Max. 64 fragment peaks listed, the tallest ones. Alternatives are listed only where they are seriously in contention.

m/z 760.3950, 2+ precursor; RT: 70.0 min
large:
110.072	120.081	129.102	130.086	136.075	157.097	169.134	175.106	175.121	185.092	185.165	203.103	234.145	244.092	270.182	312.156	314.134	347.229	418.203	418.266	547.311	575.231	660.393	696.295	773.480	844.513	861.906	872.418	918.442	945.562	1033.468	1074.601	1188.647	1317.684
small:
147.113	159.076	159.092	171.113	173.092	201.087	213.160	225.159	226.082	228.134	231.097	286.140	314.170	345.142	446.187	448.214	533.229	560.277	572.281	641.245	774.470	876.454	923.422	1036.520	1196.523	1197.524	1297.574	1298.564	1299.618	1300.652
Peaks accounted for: 147.11 is y1 +K; 234.15 is y2 +S; 347.23 is y3 +L; 418.27 is y4 +A; 547.31 is y5 +E; 660.39 is y6 +I; 773.48 is y7 +L; 844.51 is y8 +A; 945.56 is y9 +T; 1074.60 is y10 +E; 1188.65 is y11 +N; 1317.68 is y12 +E; 203.10 is b2 +TT; 446.19 is b4 +EN; 575.23 is b5 +E; 129.10 is y1-18; 130.09 is y1-17; 1300.65 is y12-17; 185.09 is b2-18; 314.13 is b3-18; 175.11 is a2; 173.09 is TA internal; 201.09 is EA internal; 226.08 is EN-18 internal; 231.10 is TE internal; 244.09 is EN internal; 314.17 is IEA internal; 345.14 is TEN internal
First choice: TTENETALIEALSK
Assignment confidence: 0.99
Theoretical neutral mass: 1518.7777 Da
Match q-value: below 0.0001
Taxon: Paracoccus denitrificans

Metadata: The sample comes from Paracoccus denitrificans SD1. The study asks which enzymes let Paracoccus denitrificans grow on the PET monomer ethylene glycol. Label-free whole-cell proteomics compared cells grown on ethylene glycol with cells grown on glyoxylate, and also profiled laboratory-evolved strains grown on ethylene glycol. Sample details: material: cells. Enzyme used for proteolysis: trypsin. Run on Orbitrap Exploris 480, fragmented with HCD.